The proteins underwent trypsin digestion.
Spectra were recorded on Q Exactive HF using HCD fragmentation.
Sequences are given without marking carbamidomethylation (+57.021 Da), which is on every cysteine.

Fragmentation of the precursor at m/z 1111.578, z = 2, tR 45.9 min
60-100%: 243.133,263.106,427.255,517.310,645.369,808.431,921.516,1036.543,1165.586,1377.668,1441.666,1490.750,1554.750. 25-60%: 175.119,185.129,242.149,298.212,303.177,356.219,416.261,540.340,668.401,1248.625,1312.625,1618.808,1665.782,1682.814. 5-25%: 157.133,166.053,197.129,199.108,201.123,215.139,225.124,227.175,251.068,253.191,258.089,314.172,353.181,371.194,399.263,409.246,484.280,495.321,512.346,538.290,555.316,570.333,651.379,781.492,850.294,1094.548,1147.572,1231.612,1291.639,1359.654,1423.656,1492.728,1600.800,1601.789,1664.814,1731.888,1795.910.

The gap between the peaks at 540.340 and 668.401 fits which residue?
Measured gap 128.061 versus residue mass 128.059: a match to glutamine (Q).

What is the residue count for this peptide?
The peptide has 18 residues.

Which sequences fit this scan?
ALLELQLEM(ox)EDLYQTLQR
Match confidence: 90%

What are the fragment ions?
175.12 → y1
303.18 → y2
416.26 → y3
517.31 → y4
645.37 → y5
808.43 → y6
921.52 → y7
1036.54 → y8
1165.59 → y9
1312.63 → y10
1441.67 → y11
1554.75 → y12
1682.81 → y13
185.13 → b2
298.21 → b3
427.26 → b4
540.34 → b5
668.40 → b6
1147.57 → y9-H2O
1248.63 → y10-CH4SO
1377.67 → y11-CH4SO
1423.66 → y11-H2O
1490.75 → y12-CH4SO
1618.81 → y13-CH4SO
1665.78 → y13-NH3
1731.89 → y14-CH4SO
409.25 → b4-H2O
157.13 → a2
399.26 → a4
512.35 → a5
197.13 → internal TL-H2O
215.14 → internal TL
225.12 → internal LE-H2O
227.18 → internal LL
242.15 → internal LQ
243.13 → internal LE
353.18 → internal ELQ-H2O
356.22 → internal LLE
371.19 → internal ELQ
484.28 → internal LELQ

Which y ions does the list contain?
y1, y2, y3, y4, y5, y6, y7, y8, y9, y10, y11, y12 and y13.

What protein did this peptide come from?
Tr-type G domain-containing protein (pdam_00007646, A0A3M6TZW6, Pocillopora damicornis), residues 163 to 180; the same sequence is also encoded elsewhere (other genes: 1).